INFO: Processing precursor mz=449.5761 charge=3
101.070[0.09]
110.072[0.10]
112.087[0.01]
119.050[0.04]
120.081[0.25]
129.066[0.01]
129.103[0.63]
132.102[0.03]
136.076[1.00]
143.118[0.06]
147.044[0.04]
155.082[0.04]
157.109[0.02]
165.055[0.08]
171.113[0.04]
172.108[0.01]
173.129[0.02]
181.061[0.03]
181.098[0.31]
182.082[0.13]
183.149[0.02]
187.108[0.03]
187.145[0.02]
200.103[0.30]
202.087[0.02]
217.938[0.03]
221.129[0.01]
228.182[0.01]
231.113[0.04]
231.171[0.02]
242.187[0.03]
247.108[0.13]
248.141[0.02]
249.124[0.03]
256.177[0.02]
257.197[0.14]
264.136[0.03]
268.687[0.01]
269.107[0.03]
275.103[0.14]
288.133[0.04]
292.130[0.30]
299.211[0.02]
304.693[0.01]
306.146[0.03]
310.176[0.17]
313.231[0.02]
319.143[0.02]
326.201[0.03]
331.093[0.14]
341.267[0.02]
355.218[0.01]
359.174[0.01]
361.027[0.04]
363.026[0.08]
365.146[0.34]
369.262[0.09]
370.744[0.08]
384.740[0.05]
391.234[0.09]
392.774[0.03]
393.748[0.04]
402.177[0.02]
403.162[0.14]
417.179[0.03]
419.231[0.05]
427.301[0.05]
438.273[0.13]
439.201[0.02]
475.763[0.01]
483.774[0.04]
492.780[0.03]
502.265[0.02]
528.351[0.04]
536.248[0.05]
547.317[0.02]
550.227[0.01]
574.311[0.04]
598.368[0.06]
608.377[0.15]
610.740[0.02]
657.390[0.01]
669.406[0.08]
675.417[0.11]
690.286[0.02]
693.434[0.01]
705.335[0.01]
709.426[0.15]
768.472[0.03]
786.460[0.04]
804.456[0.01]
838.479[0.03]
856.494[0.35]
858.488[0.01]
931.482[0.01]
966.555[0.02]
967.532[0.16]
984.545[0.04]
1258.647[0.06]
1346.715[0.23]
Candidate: AQYQFTGIKKY (confidence 99%)
Elemental formula: C64H95N15O17
Calculated monoisotopic mass: 1345.7030 Da
Precursor mass error: +2.5 ppm
Intensity explained: 45%
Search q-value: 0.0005
Species: Homo sapiens
Precursor neutral mass: 1345.706 Da
Assigned peaks:
- immonium Q, 101.070
- immonium F, 120.081
- immonium Y, 136.076
- a2, 172.108
- y1, 182.082
- b2, 200.103
- internal-FTG-18, 288.133
- internal-GIK, 299.211
- y5^2, 304.693
- internal-FTG, 306.146
- y2, 310.176
- y6^2, 355.218
- internal-FTGI, 419.231
- internal-GIKK, 427.301
- y3, 438.273
- internal-YQF, 439.201
- y8-18^2, 483.774
- y8^2, 492.780
- y9^2, 574.311
- y5, 608.377
- y6, 709.426
- y7-18, 838.479
- y7, 856.494
- y8-17, 967.532
- y8, 984.545
- y10-17, 1258.647
- precursor, 1346.715

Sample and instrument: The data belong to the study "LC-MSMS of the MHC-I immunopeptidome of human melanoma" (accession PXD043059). The biological material was derived from Homo sapiens. Experimental condition: extract: MHC class I immunoprecipitated peptides. Proteolytic digestion was not part of the sample preparation. Analysis was carried out on orbitrap.